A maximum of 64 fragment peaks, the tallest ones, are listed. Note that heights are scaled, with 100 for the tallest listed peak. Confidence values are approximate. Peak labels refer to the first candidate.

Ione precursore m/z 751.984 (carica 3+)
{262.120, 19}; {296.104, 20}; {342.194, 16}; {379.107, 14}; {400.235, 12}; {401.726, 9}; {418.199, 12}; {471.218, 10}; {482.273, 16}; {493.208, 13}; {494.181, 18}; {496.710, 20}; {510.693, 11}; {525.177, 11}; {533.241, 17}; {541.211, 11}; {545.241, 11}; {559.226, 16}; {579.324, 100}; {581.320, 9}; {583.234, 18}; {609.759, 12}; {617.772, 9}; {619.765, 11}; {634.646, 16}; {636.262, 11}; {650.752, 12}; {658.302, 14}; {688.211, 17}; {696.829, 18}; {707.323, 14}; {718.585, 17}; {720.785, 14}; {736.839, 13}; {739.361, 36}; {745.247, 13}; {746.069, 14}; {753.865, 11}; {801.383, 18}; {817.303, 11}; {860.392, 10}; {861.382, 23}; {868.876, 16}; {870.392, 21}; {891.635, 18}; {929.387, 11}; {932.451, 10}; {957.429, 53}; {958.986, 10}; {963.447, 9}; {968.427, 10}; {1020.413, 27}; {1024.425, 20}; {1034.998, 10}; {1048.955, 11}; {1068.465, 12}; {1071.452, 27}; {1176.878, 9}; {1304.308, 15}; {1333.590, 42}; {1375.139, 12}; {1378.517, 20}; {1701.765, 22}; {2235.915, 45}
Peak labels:
482.273,y4
579.324,y5
739.361,y6
870.392,y7
957.429,y8
1071.452,y9
617.772,y10^2+
860.392,b7
1020.413,b8
583.234,b9-H2O^2+
296.104,a2
262.120,int FGG
525.177,int C[+57.0215]YNS
What it could be:
1) C[+57.0215]YKFGGFC[+57.0215]YNSMC[+57.0215]PPHTK (very likely, 90%)
PTMs: carbamidomethylation on C1, carbamidomethylation on C8 and carbamidomethylation on C13; Chemical formula: C99H140N26O27S4; Monoisotopic mass: 2252.9264 Da; Share of listed intensity explained: 33%; Backbone bonds with an ion: 8 of 17; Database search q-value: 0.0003; Organism: Mus musculus; Neutral mass: 2252.930 Da; Stretches of unproven order: C1-F7, P15-K18

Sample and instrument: Sample species: Mus musculus. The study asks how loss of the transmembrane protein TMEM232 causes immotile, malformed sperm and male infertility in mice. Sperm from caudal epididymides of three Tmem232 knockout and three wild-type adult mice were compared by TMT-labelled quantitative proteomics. Conditions of this sample: material: sperm from caudal epididymis; time: 8 weeks old; multiplexed genotypes: Tmem232 knockout and wild type. Proteins were cut into peptides with trypsin. Note that the instrument was timsTOF Pro. Multiply charged fragments may be listed at their singly charged m/z, since the data were charge-deconvoluted.